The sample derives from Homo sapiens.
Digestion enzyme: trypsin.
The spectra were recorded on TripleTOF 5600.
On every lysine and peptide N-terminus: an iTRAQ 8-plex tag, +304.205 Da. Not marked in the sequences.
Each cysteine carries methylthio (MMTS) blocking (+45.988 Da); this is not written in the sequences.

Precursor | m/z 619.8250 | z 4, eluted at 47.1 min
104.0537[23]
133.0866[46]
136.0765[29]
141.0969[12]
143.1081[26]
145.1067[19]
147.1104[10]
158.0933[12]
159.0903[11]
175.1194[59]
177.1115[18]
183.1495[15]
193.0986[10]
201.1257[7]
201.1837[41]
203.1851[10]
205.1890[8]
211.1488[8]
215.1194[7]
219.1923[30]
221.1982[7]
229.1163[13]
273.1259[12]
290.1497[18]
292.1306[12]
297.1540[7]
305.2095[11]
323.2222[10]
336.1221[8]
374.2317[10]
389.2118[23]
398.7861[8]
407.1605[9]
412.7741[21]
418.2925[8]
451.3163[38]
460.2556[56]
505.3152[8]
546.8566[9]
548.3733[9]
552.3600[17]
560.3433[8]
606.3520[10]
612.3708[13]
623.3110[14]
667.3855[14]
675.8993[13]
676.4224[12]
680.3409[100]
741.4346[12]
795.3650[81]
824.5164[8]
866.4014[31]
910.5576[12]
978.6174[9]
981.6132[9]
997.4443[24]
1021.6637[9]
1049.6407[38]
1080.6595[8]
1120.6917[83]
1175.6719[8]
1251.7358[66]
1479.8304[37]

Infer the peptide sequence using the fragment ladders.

Neutral precursor mass: 2475.271 Da, from m/z 619.8250 at charge 4+.

In the y series, reading runs from the C-terminus and begins at water plus a proton (19.018):
y1 175.1194: +156.1016 = R
y2 290.1497: +115.0303 = D
y3 389.2118: +99.0621 = V
y4 460.2556: +71.0438 = A
y5 623.3110: +163.0554 = Y
y6 680.3409: +57.0299 = G
y7 795.3650: +115.0241 = D
y8 866.4014: +71.0364 = A
y9 997.4443: +131.0429 = M
From: last y ion; to: whole peptide (MH+); difference: 1478.83 = residues not identified by this step

For the b series, read from the N-terminus and start from a proton (1.007):
b ion 978.6174: +977.6101 = residues not identified by this step
b ion 1049.6407: +71.0233 = A
b ion 1120.6917: +71.0510 = A
b ion 1251.7358: +131.0441 = M
b ion 1479.8304: +228.0946 = a gap (could be D + L/I, or E + V, or M + P, or N + N, in either order)

That gives <977.6101>AAM<228.0946>MADGYAVDR; these steps do not settle the rest.

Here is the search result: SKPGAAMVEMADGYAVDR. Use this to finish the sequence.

977.6101: (itraq8)-SK(itraq8)PG, 977.612 by calculation
228.0946: VE, 228.111 by calculation
Peptide mass: 2475.271 Da (calculated).

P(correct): 99%
Ions assigned: 680.3409: y(6), 1120.6917: b(6), 795.3650: y(7), 1251.7358: b(7), 175.1194: y(1), 460.2556: y(4), 1049.6407: b(5), 1479.8304: b(9), 866.4014: y(8), 136.0765: imm(Y), 997.4443: y(9), 104.0537: imm(M), 389.2118: y(3), 412.7741: b(2) 2+, 290.1497: y(2), 667.3855: b(8)-NH3 2+, 623.3110: y(5), 229.1163: int(VE), 675.8993: b(8) 2+, 292.1306: int(GYA), 158.0933: y(1)-NH3, 1021.6637: a(5), 978.6174: b(4), 297.1540: int(PGAA)